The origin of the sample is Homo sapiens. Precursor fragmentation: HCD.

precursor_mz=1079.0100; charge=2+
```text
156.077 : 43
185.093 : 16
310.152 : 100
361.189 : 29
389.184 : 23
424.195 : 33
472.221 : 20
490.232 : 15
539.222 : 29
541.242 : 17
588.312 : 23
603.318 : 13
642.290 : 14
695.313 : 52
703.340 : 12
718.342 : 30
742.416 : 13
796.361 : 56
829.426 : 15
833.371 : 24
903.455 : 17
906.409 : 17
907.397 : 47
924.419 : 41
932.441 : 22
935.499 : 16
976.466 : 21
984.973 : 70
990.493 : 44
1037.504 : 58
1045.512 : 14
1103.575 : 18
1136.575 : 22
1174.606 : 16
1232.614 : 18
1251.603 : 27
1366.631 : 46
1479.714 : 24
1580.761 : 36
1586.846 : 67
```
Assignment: STPSGFTLDDVIQTGVDNPGH, very high, 99%
Calculated monoisotopic mass: 2156.0022 Da | Precursor mass error: +1.5 ppm | Share of listed intensity explained: 63% | Cleavages seen: 14 of 20 | Protein match: Creatine kinase B-type (CKB, P12277) | Residues: 46-66 | Protein's organism: Homo sapiens | Measured neutral mass: 2156.005 Da
Interpreted peaks:
y1+	156.077
PS internal	185.093
y3+	310.152
PSGF internal	389.184
y4+	424.195
PSGFT internal	490.232
y5+	539.222
PSGFTL internal	603.318
y7+	695.313
y8+	796.361
y9-NH3+	907.397
y9+	924.419
y19-NH3++	976.466
y19++	984.973
y10+	1037.504
y11+	1136.575
y12+	1251.603
y13+	1366.631
y14+	1479.714
y15+	1580.761